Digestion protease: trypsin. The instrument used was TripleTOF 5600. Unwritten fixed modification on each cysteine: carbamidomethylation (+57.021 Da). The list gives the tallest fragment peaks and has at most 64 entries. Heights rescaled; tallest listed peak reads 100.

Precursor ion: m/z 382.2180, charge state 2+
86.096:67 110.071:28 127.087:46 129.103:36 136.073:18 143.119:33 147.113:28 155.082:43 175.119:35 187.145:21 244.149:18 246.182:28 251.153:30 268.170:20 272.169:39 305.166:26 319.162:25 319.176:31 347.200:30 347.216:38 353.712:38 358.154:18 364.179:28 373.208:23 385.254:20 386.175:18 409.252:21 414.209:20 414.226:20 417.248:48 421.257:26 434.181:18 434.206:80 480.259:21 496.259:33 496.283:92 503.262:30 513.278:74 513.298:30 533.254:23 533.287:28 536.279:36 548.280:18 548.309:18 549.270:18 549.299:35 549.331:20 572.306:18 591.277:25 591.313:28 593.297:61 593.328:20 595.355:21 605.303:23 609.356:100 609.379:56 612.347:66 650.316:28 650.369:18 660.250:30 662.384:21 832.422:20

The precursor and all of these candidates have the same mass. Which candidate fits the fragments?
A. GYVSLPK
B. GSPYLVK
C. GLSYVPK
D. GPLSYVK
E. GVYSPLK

Option: D; peptide: GPLSYVK. Compare the matched b and y ions: 2 for A, 3 for B, 3 for C, 8 for D and 2 for E.

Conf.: firm, 99%
Assignments:
147.113 → y1
246.182 → y2
409.252 → y3
496.283 → y4
609.356 → y5
353.712 → y6++
155.082 → b2
268.170 → b3
129.103 → y1-H2O
127.087 → a2
373.208 → prec-H2O++
86.096 → immonium L/I
136.073 → immonium Y